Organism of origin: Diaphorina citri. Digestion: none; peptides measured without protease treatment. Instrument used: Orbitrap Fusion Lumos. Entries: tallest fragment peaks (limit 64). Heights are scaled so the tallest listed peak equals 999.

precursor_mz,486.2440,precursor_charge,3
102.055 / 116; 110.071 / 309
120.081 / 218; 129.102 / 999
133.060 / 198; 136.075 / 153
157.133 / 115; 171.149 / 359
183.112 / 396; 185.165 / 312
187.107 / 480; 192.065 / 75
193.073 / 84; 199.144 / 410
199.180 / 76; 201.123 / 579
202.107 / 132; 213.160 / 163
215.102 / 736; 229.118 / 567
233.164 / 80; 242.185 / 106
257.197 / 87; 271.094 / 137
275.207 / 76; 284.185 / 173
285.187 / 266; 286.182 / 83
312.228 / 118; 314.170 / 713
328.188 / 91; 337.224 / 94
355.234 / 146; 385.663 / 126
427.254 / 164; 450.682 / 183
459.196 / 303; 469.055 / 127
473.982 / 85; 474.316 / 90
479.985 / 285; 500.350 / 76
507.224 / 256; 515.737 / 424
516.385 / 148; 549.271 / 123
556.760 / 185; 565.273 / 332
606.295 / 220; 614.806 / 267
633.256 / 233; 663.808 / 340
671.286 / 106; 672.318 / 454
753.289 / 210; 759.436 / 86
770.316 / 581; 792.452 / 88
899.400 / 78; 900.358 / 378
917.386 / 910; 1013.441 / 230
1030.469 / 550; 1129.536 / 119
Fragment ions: 110.071 imm(H) | 120.081 imm(F) | 133.060 y1 | 171.149 internal VV-28 | 185.165 internal VI-28 | 187.107 internal DV-28 | 199.144 internal VV | 201.123 a2 | 213.160 internal VI | 215.102 internal DV | 229.118 b2 | 312.228 internal VVI | 314.170 internal DVV | 328.188 b3 | 385.663 y6^2 | 427.254 b4 | 450.682 y7-17^2 | 459.196 y7^2 | 507.224 y8-17^2 | 515.737 y8^2 | 556.760 y9-17^2 | 565.273 y9^2 | 606.295 y10-17^2 | 614.806 y10^2 | 633.256 y5 | 663.808 y11-17^2 | 672.318 y11^2 | 753.289 y6-17 | 770.316 y6 | 900.358 y7-17 | 917.386 y7 | 1013.441 y8-17 | 1030.469 y8 | 1129.536 y9
Sequences that fit:
- LDVVIFHRDDNN: 0.99
Modified residues: none
Elemental formula: C63H97N19O21
Mass error: -0.3 ppm
Bonds covered: 8 of 11
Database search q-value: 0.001
Organism: Diaphorina citri
Precursor neutral mass: 1455.710 Da
Stretches of unproven order: R8-N11